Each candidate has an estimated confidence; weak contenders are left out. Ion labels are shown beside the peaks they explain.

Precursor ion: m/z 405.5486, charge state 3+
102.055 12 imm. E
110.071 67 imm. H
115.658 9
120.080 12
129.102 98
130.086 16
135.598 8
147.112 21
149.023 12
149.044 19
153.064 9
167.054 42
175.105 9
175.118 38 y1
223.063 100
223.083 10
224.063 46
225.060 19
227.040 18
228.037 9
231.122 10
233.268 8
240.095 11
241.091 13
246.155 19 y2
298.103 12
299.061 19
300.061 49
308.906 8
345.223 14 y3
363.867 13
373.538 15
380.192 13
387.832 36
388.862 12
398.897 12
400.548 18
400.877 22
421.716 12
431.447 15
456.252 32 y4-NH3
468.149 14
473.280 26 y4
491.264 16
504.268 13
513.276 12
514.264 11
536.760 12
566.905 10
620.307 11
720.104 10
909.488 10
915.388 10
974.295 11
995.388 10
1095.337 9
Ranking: {"KHEISM(+15.99)QVAR": "99%"}
Matched intensity: 19%
Backbone bonds with an ion: 4 of 9
Neutral mass: 1213.624 Da

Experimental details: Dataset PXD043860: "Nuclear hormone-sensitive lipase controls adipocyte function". The sample originates from Homo sapiens. For digestion, trypsin was used. What were the spectra measured on? Q Exactive. Fragments with a clear isotope pattern were recalculated as singly charged ions.